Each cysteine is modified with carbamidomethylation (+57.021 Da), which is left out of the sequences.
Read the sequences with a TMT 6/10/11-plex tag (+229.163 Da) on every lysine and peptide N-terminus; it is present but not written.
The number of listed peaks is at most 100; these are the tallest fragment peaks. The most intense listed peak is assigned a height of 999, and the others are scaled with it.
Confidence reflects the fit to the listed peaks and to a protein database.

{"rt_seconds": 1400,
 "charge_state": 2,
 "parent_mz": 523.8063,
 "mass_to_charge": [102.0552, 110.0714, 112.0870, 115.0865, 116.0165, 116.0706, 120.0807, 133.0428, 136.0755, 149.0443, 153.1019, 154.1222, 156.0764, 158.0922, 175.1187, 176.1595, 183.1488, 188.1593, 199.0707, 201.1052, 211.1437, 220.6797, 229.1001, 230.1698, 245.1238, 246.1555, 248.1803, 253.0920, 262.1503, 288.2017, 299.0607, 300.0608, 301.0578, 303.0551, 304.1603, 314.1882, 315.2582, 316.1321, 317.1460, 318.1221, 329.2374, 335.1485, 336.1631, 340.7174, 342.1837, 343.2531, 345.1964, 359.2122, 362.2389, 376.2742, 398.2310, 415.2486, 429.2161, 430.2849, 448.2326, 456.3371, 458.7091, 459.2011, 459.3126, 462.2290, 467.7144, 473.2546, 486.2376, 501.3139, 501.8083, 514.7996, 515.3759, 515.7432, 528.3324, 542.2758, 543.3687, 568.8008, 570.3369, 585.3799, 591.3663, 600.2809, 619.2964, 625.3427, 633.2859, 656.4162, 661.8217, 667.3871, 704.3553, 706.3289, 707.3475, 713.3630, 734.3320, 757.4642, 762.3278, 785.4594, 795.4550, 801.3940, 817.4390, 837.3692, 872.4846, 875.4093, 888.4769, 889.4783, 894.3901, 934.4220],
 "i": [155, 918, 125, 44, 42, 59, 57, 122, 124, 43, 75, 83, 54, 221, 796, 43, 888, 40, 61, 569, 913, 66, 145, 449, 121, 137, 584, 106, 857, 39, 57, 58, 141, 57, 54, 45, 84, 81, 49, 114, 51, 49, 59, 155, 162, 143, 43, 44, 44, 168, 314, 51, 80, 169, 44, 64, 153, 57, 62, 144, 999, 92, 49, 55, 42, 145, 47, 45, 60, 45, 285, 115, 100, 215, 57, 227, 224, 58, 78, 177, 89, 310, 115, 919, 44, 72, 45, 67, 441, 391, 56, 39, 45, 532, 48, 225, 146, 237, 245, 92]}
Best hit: LLEAESR (98%)
Explained intensity: 24% | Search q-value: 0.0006 | Precursor neutral mass: 1045.598 Da
Ion assignments: y1+ +R (175.12), y2+ +S (262.15), y4+ +AE (462.23), y6+ +LE (704.36), b1+ +L (343.25), b2+ +L (456.34), b3+ +E (585.38), b4+ +A (656.42), b5+ +E (785.46), b6+ +S (872.48), y1-NH3+ (158.09), y2-NH3+ (245.12), a1+ (315.26), a5+ (757.46), p-H2O++ (514.80), immonium E (102.06), immonium R-NH3 (112.09), whole tag (230.17)

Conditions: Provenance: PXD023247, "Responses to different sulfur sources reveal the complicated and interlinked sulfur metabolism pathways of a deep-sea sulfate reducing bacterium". Derived from Oceanidesulfovibrio marinus. Conditions of this sample: run type: fraction series; strain: CS1; material: cells. Proteins were digested with trypsin. MS instrument: Q Exactive Plus | fragmentation: HCD.